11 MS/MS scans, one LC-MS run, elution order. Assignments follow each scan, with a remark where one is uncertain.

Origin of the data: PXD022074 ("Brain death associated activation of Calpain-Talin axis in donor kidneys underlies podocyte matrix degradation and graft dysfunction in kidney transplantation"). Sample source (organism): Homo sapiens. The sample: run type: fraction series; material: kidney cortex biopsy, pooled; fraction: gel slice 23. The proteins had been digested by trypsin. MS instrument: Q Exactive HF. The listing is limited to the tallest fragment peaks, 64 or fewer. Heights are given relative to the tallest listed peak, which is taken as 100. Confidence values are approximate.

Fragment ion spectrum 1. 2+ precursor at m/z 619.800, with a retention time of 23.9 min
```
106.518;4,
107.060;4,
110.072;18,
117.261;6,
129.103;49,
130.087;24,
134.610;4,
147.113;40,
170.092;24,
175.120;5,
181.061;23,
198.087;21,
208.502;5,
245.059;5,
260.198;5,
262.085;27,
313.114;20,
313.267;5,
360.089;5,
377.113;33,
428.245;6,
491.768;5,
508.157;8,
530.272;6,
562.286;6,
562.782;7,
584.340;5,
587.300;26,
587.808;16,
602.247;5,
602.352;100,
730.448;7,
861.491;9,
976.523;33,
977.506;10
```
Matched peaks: 147.113 y1 +K; 260.198 y2 +L; 602.352 y6; 730.448 y7 +K; 861.491 y8 +M; 976.523 y9 +D; 562.286 y10++ +M(ox); 262.085 b2 +NM(ox); 377.113 b3 +D; 508.157 b4 +M; 129.103 y1-H2O; 130.087 y1-NH3; 584.340 y6-H2O; 198.087 b2-CH4SO; 245.059 b2-NH3; 313.114 b3-CH4SO; 360.089 b3-NH3; 587.300 parent-CH4SO++
Possible sequences:
  NM(ox)DMKPGSTLK at M+1 (0.99)

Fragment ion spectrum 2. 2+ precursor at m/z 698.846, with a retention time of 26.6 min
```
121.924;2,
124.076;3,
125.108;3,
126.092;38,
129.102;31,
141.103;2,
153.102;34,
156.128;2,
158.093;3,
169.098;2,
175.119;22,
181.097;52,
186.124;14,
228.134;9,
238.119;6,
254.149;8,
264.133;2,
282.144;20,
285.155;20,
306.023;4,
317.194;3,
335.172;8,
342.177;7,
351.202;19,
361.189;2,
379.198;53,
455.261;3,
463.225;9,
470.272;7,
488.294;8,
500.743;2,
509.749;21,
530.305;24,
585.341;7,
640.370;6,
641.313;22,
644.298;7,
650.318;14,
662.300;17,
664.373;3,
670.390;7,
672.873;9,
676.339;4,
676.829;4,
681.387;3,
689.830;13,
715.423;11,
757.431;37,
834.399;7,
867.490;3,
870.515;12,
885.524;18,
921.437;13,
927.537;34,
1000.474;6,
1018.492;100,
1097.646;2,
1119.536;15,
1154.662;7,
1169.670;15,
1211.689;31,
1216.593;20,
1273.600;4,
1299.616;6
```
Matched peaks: 175.119 y1 +R; 463.225 y5; 676.339 y7 +NV; 834.399 y9 +GT; 921.437 y10 +S; 1018.492 y11 +P; 509.749 y11++; 1119.536 y12 +T; 1216.593 y13 +P; 1273.600 y14 +G; 124.076 b1 +(+26)-P; 181.097 b2 +G; 379.198 b4 +PT; 158.093 y1-NH3; 1000.474 y11-H2O; 500.743 y11-H2O++; 361.189 b4-H2O; 153.102 a2; 351.202 a4
Possible sequences:
  (+26)-PGPTPSGTNVGSSGR (0.85)

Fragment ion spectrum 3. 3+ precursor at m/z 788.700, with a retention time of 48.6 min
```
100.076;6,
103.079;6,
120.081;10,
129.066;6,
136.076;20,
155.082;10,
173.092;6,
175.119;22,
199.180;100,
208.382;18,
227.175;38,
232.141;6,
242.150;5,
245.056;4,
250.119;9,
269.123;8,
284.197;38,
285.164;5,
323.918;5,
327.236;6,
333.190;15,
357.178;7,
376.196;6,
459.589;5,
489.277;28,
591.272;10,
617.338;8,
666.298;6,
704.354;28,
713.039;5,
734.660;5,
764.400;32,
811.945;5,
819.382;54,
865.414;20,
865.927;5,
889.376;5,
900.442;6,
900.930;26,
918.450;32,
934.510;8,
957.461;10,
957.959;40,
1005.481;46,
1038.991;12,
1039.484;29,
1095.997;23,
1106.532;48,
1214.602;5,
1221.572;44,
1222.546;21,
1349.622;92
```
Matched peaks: 175.119 y1 +R; 376.196 y3 +NS; 489.277 y4 +I; 617.338 y5 +Q; 764.400 y6 +F; 934.510 y8 +GI; 900.442 y16++; 957.959 y17++ +N(deam); 1039.484 y18++ +Y; 173.092 b2 +AT; 155.082 b2-H2O; 269.123 b3-H2O; 120.081 Imm-F; 136.076 Imm-Y
Possible sequences:
  ATNYN(deam)AGDRSTDYGIFQINSR (0.25)

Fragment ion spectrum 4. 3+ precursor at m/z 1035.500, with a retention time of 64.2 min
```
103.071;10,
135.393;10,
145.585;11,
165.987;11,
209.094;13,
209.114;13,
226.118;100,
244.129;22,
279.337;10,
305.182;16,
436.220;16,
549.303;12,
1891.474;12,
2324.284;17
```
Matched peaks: 305.182 y3 +TGK; 436.220 y4 +M; 549.303 y5 +L; 244.129 b3 +GSV; 226.118 b3-H2O
Possible sequences:
  GSVLPNSDKKADC(cam)TITM(ox)ADSDFLALMTGK at M+2 (0.50)

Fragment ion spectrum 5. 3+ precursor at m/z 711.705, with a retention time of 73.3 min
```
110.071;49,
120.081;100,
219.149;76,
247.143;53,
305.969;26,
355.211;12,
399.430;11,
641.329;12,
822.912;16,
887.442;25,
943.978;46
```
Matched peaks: 355.211 y3 +HAK; 822.912 y14++; 887.442 y15++ +E; 943.978 y16++ +L; 247.143 b2 +VF; 219.149 a2; 110.071 Imm-H; 120.081 Imm-F
Possible sequences:
  VFLENVIRDAVTYT(fo)EHAK (0.20)
  VFLENVIRDAVT(fo)YTEHAK (0.20)
Localization is not certain.

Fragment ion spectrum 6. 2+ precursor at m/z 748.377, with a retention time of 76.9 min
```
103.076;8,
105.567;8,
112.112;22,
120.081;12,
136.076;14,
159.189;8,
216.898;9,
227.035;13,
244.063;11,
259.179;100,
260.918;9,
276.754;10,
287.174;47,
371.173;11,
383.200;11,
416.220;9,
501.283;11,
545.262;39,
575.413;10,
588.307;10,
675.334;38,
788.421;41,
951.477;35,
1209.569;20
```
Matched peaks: 501.283 y4; 588.307 y5 +S; 675.334 y6 +S; 788.421 y7 +L; 951.477 y8 +Y; 1209.569 y10 +EE; 287.174 b2 +(+26)-FL; 416.220 b3 +E; 545.262 b4 +E; 383.200 y3-NH3; 259.179 a2; 120.081 Imm-F; 136.076 Imm-Y
Possible sequences:
  (+26)-FLEEYLSSTPQR (0.90)

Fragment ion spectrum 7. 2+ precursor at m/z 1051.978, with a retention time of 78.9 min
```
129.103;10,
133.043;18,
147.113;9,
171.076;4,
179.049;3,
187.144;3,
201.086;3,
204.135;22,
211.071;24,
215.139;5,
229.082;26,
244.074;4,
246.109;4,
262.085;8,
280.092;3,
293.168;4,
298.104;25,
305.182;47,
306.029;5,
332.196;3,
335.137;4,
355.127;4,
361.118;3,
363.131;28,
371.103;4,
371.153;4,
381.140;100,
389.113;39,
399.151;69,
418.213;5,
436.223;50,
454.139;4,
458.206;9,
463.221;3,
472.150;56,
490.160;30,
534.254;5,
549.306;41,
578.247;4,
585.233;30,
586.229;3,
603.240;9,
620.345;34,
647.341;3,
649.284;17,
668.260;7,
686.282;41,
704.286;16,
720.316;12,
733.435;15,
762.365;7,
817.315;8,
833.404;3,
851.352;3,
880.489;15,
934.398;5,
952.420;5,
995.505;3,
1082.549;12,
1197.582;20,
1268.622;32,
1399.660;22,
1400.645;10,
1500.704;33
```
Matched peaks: 147.113 y1 +K; 204.135 y2 +G; 305.182 y3 +T; 436.223 y4 +M; 549.306 y5 +L; 620.345 y6 +A; 733.435 y7 +L; 880.489 y8 +F; 1082.549 y10 +SD; 1197.582 y11 +D; 1268.622 y12 +A; 1399.660 y13 +M; 1500.704 y14 +T; 229.082 b2 +(ac)-AD; 389.113 b3 +C(cam); 490.160 b4 +T; 603.240 b5 +I; 704.286 b6 +T; 129.103 y1-H2O; 418.213 y4-H2O; 211.071 b2-H2O; 371.103 b3-H2O; 472.150 b4-H2O; 585.233 b5-H2O; 686.282 b6-H2O; 817.315 b7-H2O; 201.086 a2; 361.118 a3; 187.144 int TI-CO; 215.139 int TI; 244.074 int C(cam)T-H2O; 262.085 int C(cam)T; 332.196 int FLA; 463.221 int SDFL; 133.043 Imm-C(cam)
Possible sequences:
  (ac)-ADC(cam)TITMADSDFLALMTGK (0.90)

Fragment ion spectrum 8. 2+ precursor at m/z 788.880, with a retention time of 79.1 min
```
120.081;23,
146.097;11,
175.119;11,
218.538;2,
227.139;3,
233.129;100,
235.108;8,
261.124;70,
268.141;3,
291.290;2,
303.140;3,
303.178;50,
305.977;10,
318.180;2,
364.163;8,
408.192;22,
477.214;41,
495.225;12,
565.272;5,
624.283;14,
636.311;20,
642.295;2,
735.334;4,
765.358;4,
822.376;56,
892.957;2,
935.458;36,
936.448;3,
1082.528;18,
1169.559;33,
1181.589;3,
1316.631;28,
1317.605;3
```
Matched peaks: 175.119 y1 +R; 303.178 y3 +GA; 565.272 y5 +FD; 636.311 y6 +A; 765.358 y7 +E; 822.376 y8 +G; 935.458 y9 +L; 1082.528 y10 +F; 1169.559 y11 +S; 1316.631 y12 +F; 261.124 b2 +(+26)-SF; 408.192 b3 +F; 495.225 b4 +S; 642.295 b5 +F; 477.214 b4-H2O; 624.283 b5-H2O; 233.129 a2; 235.108 int FS; 318.180 int FLG; 120.081 Imm-F
Possible sequences:
  (+26)-SFFSFLGEAFDGAR (0.80)

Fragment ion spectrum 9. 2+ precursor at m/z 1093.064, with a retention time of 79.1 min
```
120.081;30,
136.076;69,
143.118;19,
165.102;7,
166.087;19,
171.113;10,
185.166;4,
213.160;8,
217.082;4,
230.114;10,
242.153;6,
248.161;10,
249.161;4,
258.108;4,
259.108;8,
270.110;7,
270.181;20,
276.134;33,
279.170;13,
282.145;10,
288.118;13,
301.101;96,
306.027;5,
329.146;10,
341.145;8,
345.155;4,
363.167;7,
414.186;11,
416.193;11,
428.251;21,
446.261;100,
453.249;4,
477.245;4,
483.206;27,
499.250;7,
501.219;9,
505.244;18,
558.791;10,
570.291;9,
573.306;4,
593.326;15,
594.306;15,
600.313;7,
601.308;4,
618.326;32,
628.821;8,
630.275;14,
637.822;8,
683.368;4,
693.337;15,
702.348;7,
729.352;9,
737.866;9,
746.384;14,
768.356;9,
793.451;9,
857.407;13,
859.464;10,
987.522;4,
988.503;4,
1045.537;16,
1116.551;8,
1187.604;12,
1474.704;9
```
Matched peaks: 166.087 y1 +F; 279.170 y2 +L; 276.134 b2 +FQ; 363.167 b3 +S; 505.244 b5 +AA; 618.326 b6 +I; 746.384 b8 +GA; 859.464 b9 +L; 987.522 b10 +Q; 1116.551 b11 +E; 1187.604 b12 +A; 1474.704 b15 +SEA; 259.108 b2-NH3; 345.155 b3-H2O; 416.193 b4-H2O; 600.313 b6-H2O; 601.308 b6-NH3; 729.352 b8-NH3; 477.245 a5; 230.114 int SAA; 270.110 int EAS-H2O; 270.181 int LVG; 288.118 int EAS; 329.146 int QEA; 120.081 Imm-F; 136.076 Imm-Y
Possible sequences:
  FQSAAIGALQEASEAYLVGLF (0.99)

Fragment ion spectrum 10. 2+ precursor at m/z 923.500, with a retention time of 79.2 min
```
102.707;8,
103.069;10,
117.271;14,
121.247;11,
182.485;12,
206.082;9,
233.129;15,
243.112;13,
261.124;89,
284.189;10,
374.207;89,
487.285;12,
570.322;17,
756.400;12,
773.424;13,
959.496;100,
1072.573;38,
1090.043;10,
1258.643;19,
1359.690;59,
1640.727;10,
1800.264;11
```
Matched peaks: 773.424 y7; 959.496 y9 +GE; 1072.573 y10 +I; 1258.643 y11 +W; 1359.690 y12 +T; 261.124 b2 +(ac)-FA; 374.207 b3 +L; 487.285 b4 +I; 243.112 b2-H2O; 570.322 b5-H2O; 756.400 b6-H2O; 233.129 a2
Possible sequences:
  (ac)-FALITWIGENVSGLQR (0.40)

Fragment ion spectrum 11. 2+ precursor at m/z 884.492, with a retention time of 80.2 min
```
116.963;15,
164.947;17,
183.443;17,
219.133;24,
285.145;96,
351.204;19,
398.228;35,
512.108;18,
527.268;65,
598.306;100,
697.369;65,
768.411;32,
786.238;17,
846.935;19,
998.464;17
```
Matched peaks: 219.133 y2 +SL; 285.145 b2 +(ac)-IE; 398.228 b3 +I; 527.268 b4 +E; 598.306 b5 +A; 697.369 b6 +V; 768.411 b7 +A
Possible sequences:
  (ac)-IEIEAVAIQGPLTTASL (0.40)